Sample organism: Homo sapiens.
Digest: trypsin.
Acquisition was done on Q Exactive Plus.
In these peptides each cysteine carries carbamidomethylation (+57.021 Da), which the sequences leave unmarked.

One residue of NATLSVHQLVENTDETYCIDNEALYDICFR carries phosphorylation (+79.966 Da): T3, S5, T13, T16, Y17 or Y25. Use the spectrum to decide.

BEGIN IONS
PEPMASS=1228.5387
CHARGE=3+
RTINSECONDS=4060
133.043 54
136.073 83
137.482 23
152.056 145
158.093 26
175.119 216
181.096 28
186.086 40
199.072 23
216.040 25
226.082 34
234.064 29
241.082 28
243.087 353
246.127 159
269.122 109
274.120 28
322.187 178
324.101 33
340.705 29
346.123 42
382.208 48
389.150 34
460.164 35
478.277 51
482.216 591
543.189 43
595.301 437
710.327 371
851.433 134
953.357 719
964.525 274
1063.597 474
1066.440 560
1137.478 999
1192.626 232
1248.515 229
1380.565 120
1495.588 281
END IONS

site: Y25 | peptide: NATLSVHQLVENTDETYCIDNEALY[Phospho]DICFR. Supporting ion data: y6 at 953.357, y7 at 1066.440 and y8 at 1137.478. Fit: Y25, not Y17. Ion(s) y6 at 953.357, y7 at 1066.440 and y8 at 1137.478: match for Y25, no match for T16. The observation of y6 at 953.357, y7 at 1066.440 and y8 at 1137.478 is consistent with Y25 and inconsistent with T13.

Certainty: 99%
Fragment assignments: {"y8": 1137.478, "y6": 953.357, "y3": 482.216, "y7": 1066.440, "b10": 1063.597, "y4": 595.301, "y5": 710.327, "y11": 1495.588, "b9": 964.525, "b11": 1192.626, "y9-H2O": 1248.515, "y1": 175.119, "y2": 322.187, "internal CI-CO": 246.127, "b8": 851.433, "y10": 1380.565, "b3-H2O": 269.122, "imm. C(cam)": 133.043, "internal VHQL": 478.277, "b4-H2O": 382.208, "internal TDE": 346.123, "b2": 186.086, "internal ENTD": 460.164, "internal CID": 389.150, "internal YC": 324.101, "internal CI": 274.120, "a2": 158.093, "imm. Y(ph)": 216.040}